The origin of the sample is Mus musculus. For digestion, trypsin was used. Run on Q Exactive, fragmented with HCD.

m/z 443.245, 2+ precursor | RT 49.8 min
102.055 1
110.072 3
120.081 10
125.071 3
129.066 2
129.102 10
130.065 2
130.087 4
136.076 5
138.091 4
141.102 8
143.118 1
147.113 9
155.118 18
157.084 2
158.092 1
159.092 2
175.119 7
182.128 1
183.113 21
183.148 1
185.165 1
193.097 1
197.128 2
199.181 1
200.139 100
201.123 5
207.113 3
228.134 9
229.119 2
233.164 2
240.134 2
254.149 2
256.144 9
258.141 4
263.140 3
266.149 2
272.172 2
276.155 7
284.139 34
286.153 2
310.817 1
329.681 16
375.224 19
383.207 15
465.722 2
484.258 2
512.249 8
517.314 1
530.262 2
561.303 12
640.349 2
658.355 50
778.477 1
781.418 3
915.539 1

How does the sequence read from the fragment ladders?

A neutral mass of 884.475 Da follows from the precursor at m/z 443.245 with charge 2+.

y ladder, starting at 19.018 for water plus a proton, read from the C-terminus:
y1 147.113: +128.095 = K
y2 276.155: +129.042 = E
y3 375.224: +99.069 = V
y4 561.303: +186.079 = W
y5 658.355: +97.052 = P
Beyond the last y ion, up to the whole peptide (MH+): 227.13 = a gap, perhaps A + R, or L/I + N, or Q + V

So far the sequence reads {227.13}PWVEK, with masses in place of the unread parts.

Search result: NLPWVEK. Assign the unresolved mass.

227.13 = NL (calculated 227.127)
Peptide mass: 884.476 Da (calculated).

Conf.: 0.99
Peak annotations: y1+ at 147.113 | y2+ at 276.155 | y3+ at 375.224 | y4+ at 561.303 | y5+ at 658.355 | y5++ at 329.681 | b2+ at 228.134 | y1-H2O+ at 129.102 | y1-NH3+ at 130.087 | y5-H2O+ at 640.349 | a2+ at 200.139 | internal VE-CO at 201.123 | internal VE at 229.119 | internal PW-CO at 256.144 | internal PW at 284.139 | internal WV at 286.153 | internal PWV at 383.207 | internal PWVE at 512.249 | imm. E at 102.055 | imm. W at 159.092